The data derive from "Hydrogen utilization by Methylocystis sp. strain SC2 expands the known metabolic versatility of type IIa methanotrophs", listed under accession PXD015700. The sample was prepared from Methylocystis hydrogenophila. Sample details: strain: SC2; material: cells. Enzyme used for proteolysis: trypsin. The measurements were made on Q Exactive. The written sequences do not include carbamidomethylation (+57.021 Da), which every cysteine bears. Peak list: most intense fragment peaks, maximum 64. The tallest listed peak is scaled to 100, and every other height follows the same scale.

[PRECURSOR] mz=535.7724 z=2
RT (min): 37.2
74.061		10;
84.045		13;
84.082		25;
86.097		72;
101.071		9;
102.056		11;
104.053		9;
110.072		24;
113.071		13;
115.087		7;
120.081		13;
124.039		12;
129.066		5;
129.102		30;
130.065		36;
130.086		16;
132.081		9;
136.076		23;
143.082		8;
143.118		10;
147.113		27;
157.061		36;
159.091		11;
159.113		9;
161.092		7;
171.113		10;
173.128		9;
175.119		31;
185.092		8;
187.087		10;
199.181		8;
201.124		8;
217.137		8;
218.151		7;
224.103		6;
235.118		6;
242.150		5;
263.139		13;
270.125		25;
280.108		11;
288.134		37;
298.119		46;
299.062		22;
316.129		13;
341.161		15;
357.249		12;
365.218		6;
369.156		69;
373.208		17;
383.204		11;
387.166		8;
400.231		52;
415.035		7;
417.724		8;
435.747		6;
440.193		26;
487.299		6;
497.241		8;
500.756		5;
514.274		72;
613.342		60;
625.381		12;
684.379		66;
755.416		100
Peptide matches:
- EWAAVNPQR	99%
Chemical formula: C47H71N15O14
Error: -0.2 ppm
Cleavages seen: 6 of 8
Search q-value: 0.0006
Protein match: methylmalonate-semialdehyde dehydrogenase (CoA acylating) (EHO51_11120, A0A3G8M6M7)
Protein positions: 56-64
Observed mass: 1069.530 Da
Order not fixed by the main ion series: E1-W2, P7-Q8
Fragment annotation: 175.12 [y1 +R], 400.23 [y3 +PQ], 514.27 [y4 +N], 613.34 [y5 +V], 684.38 [y6 +A], 755.42 [y7 +A], 316.13 [b2 +EW], 387.17 [b3 +A], 383.20 [y3-NH3], 298.12 [b2-H2O], 369.16 [b3-H2O], 440.19 [b4-H2O], 102.06 [a1], 288.13 [a2], 115.09 [AA-CO internal], 143.08 [AA internal], 143.12 [AV-CO internal], 171.11 [AV internal], 242.15 [AAV internal], 84.05 [Imm-E-H2O], 101.07 [Imm-Q], 159.09 [Imm-W]